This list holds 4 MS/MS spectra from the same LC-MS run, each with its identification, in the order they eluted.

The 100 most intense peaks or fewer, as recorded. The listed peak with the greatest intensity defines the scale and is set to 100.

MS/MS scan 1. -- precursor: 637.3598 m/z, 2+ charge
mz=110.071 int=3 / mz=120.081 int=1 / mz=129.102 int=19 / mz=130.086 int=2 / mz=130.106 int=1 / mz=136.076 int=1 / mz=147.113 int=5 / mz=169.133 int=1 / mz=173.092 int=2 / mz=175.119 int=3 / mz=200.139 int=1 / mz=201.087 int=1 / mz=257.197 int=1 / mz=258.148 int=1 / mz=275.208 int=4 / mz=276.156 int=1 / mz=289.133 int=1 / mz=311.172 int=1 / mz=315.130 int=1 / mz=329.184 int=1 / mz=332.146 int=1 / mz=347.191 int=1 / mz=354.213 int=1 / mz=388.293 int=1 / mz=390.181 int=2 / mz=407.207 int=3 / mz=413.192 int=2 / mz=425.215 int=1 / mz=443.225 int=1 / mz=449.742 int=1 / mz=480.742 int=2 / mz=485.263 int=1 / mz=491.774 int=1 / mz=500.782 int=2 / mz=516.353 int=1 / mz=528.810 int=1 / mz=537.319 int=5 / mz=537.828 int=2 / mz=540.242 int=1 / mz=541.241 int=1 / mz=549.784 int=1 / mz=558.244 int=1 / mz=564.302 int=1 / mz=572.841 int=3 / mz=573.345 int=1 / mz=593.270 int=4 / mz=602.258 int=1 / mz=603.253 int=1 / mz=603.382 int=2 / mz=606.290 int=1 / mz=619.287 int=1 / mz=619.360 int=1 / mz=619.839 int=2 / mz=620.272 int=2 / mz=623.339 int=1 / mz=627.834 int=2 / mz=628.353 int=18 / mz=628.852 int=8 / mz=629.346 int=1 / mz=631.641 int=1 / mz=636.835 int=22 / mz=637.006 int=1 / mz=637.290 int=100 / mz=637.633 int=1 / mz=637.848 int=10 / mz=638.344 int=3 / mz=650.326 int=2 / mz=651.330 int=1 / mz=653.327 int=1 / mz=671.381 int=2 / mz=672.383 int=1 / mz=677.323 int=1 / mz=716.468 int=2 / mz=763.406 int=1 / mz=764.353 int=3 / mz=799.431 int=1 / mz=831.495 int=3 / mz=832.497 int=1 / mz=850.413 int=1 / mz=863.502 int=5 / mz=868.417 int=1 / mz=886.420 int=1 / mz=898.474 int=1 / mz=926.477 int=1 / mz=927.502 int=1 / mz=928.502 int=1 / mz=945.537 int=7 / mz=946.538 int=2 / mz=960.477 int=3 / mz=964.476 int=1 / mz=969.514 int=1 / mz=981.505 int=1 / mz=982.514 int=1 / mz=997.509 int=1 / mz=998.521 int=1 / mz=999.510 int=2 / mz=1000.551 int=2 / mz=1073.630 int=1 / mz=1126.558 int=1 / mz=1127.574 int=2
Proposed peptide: EAKNDLSGAIKK - 0.99
Calculated mass: 1272.7038 Da
Precursor error: +1.0 ppm
Matched intensity: 33%
Precursor neutral mass: 1272.705 Da
What each peak is:
129.102: y1-H2O
130.086: y1-NH3
130.106: y1-H2O isotope
147.113: y1
173.092: a2
200.139: internal AK
201.087: b2
257.197: y2-H2O
275.208: y2
311.172: b3-H2O
329.184: b3
388.293: y3
425.215: b4-H2O
443.225: b4
516.353: y5
528.810: y10-NH3²⁺
537.319: y10²⁺
540.242: b5-H2O
541.241: b5-H2O isotope
564.302: b11²⁺
572.841: y11²⁺
573.345: y11²⁺ isotope
603.382: y6
628.353: precursor-H2O²⁺
628.852: precursor-H2O²⁺ isotope
653.327: b6-H2O
716.468: y7
831.495: y8
832.497: y8 isotope
868.417: b9-H2O
886.420: b9
945.537: y9
946.538: y9 isotope
981.505: b10-H2O
982.514: b10-H2O isotope
999.510: b10
1073.630: y10
Probably mixed in: RYSKDLYAEK (2+), giving y2 276.156, y3 347.191, y5 623.339, b5 650.326, b6 763.406, b7 926.477, b8 997.509, b9 1126.558

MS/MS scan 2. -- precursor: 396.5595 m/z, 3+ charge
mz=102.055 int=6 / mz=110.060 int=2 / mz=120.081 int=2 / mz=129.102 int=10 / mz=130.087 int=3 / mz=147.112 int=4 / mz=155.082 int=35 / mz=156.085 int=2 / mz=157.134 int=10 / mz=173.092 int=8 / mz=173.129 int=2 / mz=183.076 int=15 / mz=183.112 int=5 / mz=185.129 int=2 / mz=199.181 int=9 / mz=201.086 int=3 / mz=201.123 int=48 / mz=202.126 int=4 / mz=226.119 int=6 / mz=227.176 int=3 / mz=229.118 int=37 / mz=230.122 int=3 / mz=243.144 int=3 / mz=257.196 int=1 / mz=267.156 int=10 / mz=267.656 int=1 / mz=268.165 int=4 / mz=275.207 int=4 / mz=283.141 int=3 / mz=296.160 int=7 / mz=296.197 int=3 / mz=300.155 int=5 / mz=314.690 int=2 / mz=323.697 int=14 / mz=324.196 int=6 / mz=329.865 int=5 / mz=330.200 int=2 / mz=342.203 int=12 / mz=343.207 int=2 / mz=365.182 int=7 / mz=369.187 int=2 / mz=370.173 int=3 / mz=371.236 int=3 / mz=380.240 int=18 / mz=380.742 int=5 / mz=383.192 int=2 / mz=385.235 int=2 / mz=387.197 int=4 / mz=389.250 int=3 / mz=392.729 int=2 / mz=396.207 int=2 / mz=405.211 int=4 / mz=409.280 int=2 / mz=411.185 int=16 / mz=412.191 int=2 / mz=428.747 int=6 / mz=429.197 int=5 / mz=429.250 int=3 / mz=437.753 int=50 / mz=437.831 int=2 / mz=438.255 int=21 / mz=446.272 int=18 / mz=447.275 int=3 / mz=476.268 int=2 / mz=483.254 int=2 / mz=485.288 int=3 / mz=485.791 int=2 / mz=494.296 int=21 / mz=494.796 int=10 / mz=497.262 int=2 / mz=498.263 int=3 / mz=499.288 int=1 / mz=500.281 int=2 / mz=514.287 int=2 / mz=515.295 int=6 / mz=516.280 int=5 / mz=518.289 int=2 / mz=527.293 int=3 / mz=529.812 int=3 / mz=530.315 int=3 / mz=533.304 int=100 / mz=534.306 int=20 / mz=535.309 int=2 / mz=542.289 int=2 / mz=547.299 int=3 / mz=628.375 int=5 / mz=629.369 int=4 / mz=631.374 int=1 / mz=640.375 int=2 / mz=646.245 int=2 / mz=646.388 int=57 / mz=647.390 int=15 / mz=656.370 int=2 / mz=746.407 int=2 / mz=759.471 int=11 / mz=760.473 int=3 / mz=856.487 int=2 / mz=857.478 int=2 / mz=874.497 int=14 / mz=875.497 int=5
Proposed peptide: EALDLLSGNKK - 0.99
Calculated mass: 1186.6558 Da
Precursor error: +0.8 ppm
Matched intensity: 86%
Precursor neutral mass: 1186.657 Da
What each peak is:
102.055: a1
129.102: y1-H2O
130.087: y1-NH3
147.112: y1
157.134: internal AL-CO
173.092: a2
173.129: internal LS-CO
183.076: b2-H2O
183.112: internal LS-H2O
185.129: internal AL
199.181: internal LL-CO
201.086: b2
201.123: internal LS
202.126: internal LS isotope
227.176: internal LL
229.118: internal LD
230.122: internal LD isotope
243.144: internal NK
257.196: y2-H2O
267.156: y5²⁺
267.656: y5²⁺ isotope
275.207: y2
296.160: b3-H2O
300.155: internal ALD
314.690: y6-H2O²⁺
323.697: y6²⁺
324.196: y6²⁺ isotope
329.865: y9³⁺
330.200: y9³⁺ isotope
342.203: internal LDL
343.207: internal LDL isotope
371.236: y7-H2O²⁺
380.240: y7²⁺
380.742: y7²⁺ isotope
387.197: internal SGNK
389.250: y3
411.185: b4-H2O
412.191: b4-H2O isotope
428.747: y8-H2O²⁺
429.197: b4
429.250: y8-H2O²⁺ isotope
437.753: y8²⁺
438.255: y8²⁺ isotope
446.272: y4
447.275: y4 isotope
485.288: y9-H2O²⁺
485.791: y9-H2O²⁺ isotope
494.296: y9²⁺
494.796: y9²⁺ isotope
515.295: y5-H2O
516.280: y5-NH3
529.812: y10²⁺
530.315: y10²⁺ isotope
533.304: y5
534.306: y5 isotope
535.309: y5 2nd isotope
628.375: y6-H2O
646.388: y6
647.390: y6 isotope
759.471: y7
760.473: y7 isotope
856.487: y8-H2O
857.478: y8-NH3
874.497: y8
875.497: y8 isotope
Probably mixed in: IRGEAIAAMVR (3+), giving y4 476.268, b5 527.293, y5 547.299, b6 640.375

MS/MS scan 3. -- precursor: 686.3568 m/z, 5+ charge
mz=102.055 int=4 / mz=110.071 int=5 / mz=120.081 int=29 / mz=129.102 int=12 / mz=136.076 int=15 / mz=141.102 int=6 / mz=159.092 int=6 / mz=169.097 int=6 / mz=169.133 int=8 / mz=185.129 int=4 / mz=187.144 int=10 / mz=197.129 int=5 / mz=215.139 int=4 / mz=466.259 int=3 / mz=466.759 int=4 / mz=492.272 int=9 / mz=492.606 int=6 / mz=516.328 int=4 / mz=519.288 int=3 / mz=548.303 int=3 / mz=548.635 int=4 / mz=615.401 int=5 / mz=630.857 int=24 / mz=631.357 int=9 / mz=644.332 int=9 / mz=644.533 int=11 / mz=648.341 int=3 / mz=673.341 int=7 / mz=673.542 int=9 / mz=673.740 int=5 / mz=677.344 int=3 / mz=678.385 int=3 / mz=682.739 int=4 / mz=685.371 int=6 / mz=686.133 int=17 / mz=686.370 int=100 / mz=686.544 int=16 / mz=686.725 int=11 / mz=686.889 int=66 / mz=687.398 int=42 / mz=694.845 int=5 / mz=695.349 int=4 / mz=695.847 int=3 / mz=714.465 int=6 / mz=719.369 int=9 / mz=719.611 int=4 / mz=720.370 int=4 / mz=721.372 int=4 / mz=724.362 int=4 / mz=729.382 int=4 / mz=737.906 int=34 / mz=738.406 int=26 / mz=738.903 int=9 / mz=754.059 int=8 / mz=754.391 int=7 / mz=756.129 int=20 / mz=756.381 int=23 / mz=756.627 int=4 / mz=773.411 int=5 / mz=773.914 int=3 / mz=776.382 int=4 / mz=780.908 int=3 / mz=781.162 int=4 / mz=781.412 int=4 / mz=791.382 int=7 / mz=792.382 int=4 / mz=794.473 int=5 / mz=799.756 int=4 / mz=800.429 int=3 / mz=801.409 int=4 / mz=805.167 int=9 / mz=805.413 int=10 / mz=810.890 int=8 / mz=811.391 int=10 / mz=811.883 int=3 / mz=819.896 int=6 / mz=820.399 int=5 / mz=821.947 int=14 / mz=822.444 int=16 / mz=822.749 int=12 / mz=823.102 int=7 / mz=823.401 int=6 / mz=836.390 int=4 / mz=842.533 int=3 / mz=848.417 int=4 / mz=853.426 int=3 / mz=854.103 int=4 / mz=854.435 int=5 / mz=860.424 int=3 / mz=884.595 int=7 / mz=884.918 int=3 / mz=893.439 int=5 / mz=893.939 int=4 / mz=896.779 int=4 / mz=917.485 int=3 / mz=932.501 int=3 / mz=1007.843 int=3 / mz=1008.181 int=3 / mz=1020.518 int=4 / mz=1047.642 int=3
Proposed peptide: APFISHKDIESYYSFPAPDNTYGIVVNVRK - 0.90
Calculated mass: 3426.7248 Da
Precursor error: +6.6 ppm
Matched intensity: 33%
Precursor neutral mass: 3426.748 Da
What each peak is:
102.055: imm. E
110.071: imm. H
120.081: imm. F
129.102: y1-H2O
136.076: imm. Y
141.102: a2
169.097: b2
492.272: y13³⁺
492.606: y13³⁺ isotope
516.328: y4
548.303: y15³⁺
548.635: y15³⁺ isotope
615.401: y5
682.739: precursor-H2O⁵⁺
694.845: b12²⁺
695.349: b12²⁺ isotope
695.847: b12²⁺ 2nd isotope
714.465: y6
729.382: y13-NH3²⁺
737.906: y13²⁺
738.406: y13²⁺ isotope
738.903: y13²⁺ 2nd isotope
773.411: y14²⁺
773.914: y14²⁺ isotope
776.382: b13²⁺
810.890: b14-H2O²⁺
811.391: b14-NH3²⁺
819.896: b14²⁺
820.399: b14²⁺ isotope
821.947: y15²⁺
822.444: y15²⁺ isotope
884.918: b15-NH3²⁺
893.439: b15²⁺
893.939: b15²⁺ isotope
1020.518: y18²⁺
1047.642: y9

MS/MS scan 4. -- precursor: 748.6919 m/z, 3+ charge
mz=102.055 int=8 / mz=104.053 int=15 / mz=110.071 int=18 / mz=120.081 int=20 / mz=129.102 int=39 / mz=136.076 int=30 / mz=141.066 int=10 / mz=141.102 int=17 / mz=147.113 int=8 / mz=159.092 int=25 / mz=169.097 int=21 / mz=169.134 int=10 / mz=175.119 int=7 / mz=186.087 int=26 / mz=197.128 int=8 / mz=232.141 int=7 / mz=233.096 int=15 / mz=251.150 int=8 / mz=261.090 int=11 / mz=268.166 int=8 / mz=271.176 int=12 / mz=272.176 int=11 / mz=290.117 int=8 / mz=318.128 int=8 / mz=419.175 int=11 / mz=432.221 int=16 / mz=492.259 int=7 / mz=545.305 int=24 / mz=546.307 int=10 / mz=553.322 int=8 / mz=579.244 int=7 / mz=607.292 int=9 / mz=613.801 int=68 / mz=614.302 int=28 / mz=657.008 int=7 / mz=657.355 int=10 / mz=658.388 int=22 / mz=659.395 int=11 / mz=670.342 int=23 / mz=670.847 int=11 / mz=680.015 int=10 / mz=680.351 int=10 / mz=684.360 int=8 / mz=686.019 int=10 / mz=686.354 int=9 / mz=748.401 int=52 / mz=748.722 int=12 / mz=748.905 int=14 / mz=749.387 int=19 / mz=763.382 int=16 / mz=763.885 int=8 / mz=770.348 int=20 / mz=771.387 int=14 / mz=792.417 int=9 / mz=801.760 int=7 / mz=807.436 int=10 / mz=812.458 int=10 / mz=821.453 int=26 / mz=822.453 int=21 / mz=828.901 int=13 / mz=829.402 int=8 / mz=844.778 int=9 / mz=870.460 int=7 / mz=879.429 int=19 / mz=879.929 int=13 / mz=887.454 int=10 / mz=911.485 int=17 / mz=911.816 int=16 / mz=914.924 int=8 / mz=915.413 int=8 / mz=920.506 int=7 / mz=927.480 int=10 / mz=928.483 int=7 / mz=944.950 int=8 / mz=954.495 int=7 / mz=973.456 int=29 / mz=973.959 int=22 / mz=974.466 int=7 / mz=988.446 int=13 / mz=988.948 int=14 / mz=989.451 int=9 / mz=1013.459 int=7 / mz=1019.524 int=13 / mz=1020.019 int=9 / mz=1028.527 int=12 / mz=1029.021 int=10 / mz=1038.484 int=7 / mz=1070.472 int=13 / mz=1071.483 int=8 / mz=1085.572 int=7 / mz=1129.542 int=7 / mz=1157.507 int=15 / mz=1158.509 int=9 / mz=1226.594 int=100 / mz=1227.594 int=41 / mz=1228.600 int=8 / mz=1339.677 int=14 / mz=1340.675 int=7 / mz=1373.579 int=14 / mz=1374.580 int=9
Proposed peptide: GGALGMTMWLPSDDKMHQLR - 0.90
Calculated mass: 2243.0649 Da
Precursor error: -4.9 ppm
Matched intensity: 42%
Precursor neutral mass: 2243.054 Da
What each peak is:
104.053: imm. M
110.071: imm. H
159.092: imm. W
175.119: y1
186.087: b3
271.176: y2-NH3
290.117: internal GMT
419.175: internal TMW
553.322: y4
613.801: y10²⁺
614.302: y10²⁺ isotope
670.342: y11²⁺
670.847: y11²⁺ isotope
684.360: y5
763.382: y12²⁺
763.885: y12²⁺ isotope
812.458: y6
828.901: y13²⁺
829.402: y13²⁺ isotope
879.429: y14²⁺
879.929: y14²⁺ isotope
927.480: y7
928.483: y7 isotope
944.950: y15²⁺
973.456: y16²⁺
973.959: y16²⁺ isotope
974.466: y16²⁺ 2nd isotope
1129.542: y9
1226.594: y10
1227.594: y10 isotope
1228.600: y10 2nd isotope
1339.677: y11
1340.675: y11 isotope
Probably mixed in: HLNIKPQVDRYTFPSGNSLYLLAEGR (4+), giving y2 232.141, b2 251.150, y4 432.221, y5 545.305, y6 658.388, y7 821.453

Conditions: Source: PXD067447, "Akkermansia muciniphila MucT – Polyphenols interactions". Species: Akkermansia muciniphila ATCC BAA-835. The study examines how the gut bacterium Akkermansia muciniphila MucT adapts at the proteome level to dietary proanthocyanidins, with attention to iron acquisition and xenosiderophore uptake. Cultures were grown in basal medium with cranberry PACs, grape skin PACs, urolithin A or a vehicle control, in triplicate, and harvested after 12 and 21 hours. Recorded for this sample: strain: MucT (ATCC BAA-835); material: cells; medium: basal medium; treatment: vehicle control; time: 21 h. Proteins were cut into peptides with trypsin. Acquired on Orbitrap Exploris 480 with HCD.